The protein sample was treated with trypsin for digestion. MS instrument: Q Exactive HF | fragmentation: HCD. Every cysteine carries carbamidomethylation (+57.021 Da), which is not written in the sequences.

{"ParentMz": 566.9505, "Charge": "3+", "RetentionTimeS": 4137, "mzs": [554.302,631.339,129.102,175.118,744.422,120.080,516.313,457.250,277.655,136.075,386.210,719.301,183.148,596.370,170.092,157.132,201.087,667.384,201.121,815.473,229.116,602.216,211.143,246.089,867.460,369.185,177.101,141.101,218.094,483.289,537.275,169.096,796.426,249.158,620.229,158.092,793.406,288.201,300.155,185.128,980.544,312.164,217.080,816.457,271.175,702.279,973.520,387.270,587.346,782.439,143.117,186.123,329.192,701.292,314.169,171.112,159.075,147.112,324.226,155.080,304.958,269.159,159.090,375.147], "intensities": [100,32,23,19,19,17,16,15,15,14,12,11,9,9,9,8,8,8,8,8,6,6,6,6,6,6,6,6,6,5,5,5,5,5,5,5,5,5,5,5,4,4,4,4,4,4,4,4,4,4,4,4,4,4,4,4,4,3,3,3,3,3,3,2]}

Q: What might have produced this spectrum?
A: NMDTSAVLAEIPAGPGR - firm

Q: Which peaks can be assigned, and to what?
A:
554.30 → y6
175.12 → y1
457.25 → y5
277.66 → y6²⁺
386.21 → y4
719.30 → b7
183.15 → internal IP-CO
157.13 → internal LA-CO
201.09 → internal AE
667.38 → y7
602.22 → b6-H2O
211.14 → internal IP
246.09 → b2
867.46 → y9
369.19 → y4-NH3
141.10 → internal PA-CO
218.09 → a2
537.28 → y6-NH3
169.10 → internal PA
796.43 → y8
620.23 → b6
158.09 → y1-NH3
185.13 → internal LA
980.54 → y10
312.16 → y3-NH3
217.08 → internal DT
702.28 → b7-NH3
143.12 → internal AV-CO
329.19 → y3
701.29 → b7-H2O
314.17 → internal LAE
171.11 → internal AV
159.08 → internal SA
155.08 → internal GP
375.15 → internal DTSA
Probable second peptide in the scan: SGKPILEGTALDEVLR (3+, m/z 566.65): y2 288.20, y3 387.27, b5 483.29, y4 516.31, b6 596.37, y5 631.34, y6 744.42, b8 782.44, y9 973.52